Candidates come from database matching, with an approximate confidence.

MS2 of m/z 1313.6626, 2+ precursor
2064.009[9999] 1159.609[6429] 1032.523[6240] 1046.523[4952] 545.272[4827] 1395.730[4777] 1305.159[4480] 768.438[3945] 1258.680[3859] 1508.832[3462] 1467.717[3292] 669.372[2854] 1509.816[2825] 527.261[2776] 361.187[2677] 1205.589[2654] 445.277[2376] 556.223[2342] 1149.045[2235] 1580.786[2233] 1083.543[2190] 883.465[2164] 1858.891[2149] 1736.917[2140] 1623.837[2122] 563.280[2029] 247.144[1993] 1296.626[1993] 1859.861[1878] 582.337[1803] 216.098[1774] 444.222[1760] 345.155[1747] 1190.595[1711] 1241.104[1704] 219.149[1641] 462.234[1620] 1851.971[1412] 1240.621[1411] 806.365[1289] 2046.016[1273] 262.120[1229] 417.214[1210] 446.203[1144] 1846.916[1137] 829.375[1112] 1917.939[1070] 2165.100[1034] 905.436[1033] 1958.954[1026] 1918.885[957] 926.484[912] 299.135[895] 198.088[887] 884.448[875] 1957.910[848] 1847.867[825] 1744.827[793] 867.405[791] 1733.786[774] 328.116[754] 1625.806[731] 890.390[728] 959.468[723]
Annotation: [(445.277, "y4"), (582.337, "y5 +H"), (669.372, "y6 +S"), (768.438, "y7 +V"), (883.465, "y8 +D"), (1046.523, "y9 +Y"), (1159.609, "y10 +I"), (1258.680, "y11 +V"), (1395.730, "y12 +H"), (1508.832, "y13 +L"), (1623.837, "y14 +D"), (1736.917, "y15 +L"), (1851.971, "y16 +D"), (926.484, "y16²⁺"), (2064.009, "y18 +PD"), (1032.523, "y18²⁺"), (2165.100, "y19 +T"), (1190.595, "y21²⁺ +NT"), (247.144, "b2 +VF"), (361.187, "b3 +N"), (462.234, "b4 +T"), (563.280, "b5 +T"), (890.390, "b8 +PDD"), (1467.717, "b13"), (1580.786, "b14 +I"), (1858.891, "b16 +YD"), (1240.621, "b22²⁺"), (2046.016, "y18-H2O"), (444.222, "b4-H2O"), (545.272, "b5-H2O"), (219.149, "a2"), (1305.159, "precursor-NH3²⁺"), (198.088, "int. NT-H2O"), (216.098, "int. NT"), (262.120, "int. FN"), (328.116, "int. PDD"), (556.223, "int. PDDLD")]
Peptide matches:
#1 VFNTTPDDLDLHVIYDVSHNIAK, secure
Mods: none | Formula: C118H180N30O38 | Precursor mass error: +1.2 ppm | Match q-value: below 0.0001 | From protein: RNA-splicing ligase RtcB homolog (Rtcb, Q99LF4) | Position in protein: 335-357 | Neutral mass: 2625.311 Da

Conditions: Sample from Mus musculus. Experimental condition: material: nuclear extract; extract: GFP-trap immunoprecipitate. Proteins were proteolysed with trypsin. Fragmentation was carried out by HCD, with Q Exactive HF-X as the instrument.